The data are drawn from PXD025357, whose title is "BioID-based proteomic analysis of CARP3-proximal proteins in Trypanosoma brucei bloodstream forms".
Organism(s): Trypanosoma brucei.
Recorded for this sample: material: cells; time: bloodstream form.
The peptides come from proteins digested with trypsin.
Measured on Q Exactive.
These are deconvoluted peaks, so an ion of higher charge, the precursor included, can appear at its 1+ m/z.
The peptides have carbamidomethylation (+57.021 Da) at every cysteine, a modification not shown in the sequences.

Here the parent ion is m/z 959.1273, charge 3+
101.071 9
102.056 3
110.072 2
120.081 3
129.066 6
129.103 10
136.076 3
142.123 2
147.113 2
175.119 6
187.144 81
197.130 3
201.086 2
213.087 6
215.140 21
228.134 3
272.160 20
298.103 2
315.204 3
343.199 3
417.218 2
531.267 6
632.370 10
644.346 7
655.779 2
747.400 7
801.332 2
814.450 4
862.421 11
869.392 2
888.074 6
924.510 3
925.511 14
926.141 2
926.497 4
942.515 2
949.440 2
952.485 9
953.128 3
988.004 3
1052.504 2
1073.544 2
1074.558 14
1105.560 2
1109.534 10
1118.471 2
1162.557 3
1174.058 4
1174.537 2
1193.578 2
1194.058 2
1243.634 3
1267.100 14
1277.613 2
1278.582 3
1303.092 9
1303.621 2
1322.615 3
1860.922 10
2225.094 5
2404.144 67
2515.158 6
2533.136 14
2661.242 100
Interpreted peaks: 2661.242 = y24, 187.144 = a2, 2404.144 = y21, 215.140 = b2, 272.160 = b3, 1074.558 = y9, 1267.100 = y22 2+, 2533.136 = y22, 862.421 = y7, 1109.534 = y19 2+, 1860.922 = y16, 632.370 = y5, 129.103 = y1-H2O, 101.071 = internal-GA-CO, 747.400 = y6, 129.066 = internal-GA, 2515.158 = y22-H2O, 1174.058 = y20 2+, 197.130 = b2-H2O, 1322.615 = y24-NH3 2+, 953.128 = p-H2O 3+, 343.199 = b4, 315.204 = a4, 102.056 = E immonium, 147.113 = y1, 201.086 = internal-AE, 1194.058 = y21-NH3 2+, 1193.578 = y21-H2O 2+, 949.440 = b18-NH3 2+
Peptide candidates:
  TLGAEGEDEIEEGEKDVLVDDSLREK 0.90
PTMs: none
Elemental formula: C119H195N31O51
Precursor mass error: -0.6 ppm
Backbone bonds with an ion: 12 of 25
Source protein: Intraflagellar transport protein IFT88, putative (Tb11.55.0006, Q386Y0)
Residues: 339-364
Neutral mass: 2874.360 Da
Order taken from the database: T1-L2, D8-I10, E11-V17, L18-V19, S22-E25